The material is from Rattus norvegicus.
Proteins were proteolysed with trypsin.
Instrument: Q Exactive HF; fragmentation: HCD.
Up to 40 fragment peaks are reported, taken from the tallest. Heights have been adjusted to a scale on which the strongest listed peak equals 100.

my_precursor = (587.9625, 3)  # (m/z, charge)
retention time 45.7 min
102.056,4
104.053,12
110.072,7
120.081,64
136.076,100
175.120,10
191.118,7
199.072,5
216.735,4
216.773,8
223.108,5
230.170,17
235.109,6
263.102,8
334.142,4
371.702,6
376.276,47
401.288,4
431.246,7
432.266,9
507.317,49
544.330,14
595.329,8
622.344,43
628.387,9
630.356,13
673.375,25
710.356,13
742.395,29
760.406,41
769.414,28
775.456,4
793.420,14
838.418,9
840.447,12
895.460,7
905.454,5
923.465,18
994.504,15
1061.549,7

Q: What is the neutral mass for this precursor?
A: Applying (m/z − 1.00728) × 3 yields 1760.866 Da.

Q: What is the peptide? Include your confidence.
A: [TMT6plex]-TTYDQMYNDLLR [confident, 99%]

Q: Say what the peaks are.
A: y1 +R at 175.12; y3 +LL at 401.29; y5 +ND at 630.36; y6 +Y at 793.42; b2 +[TMT6plex]-TT at 432.27; b3 +Y at 595.33; b4 +D at 710.36; b5 +Q at 838.42; immonium M at 104.05; immonium Y at 136.08; tag ion at 230.17

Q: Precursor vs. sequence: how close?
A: A theoretical m/z of 587.9608 puts the error at +2.9 ppm.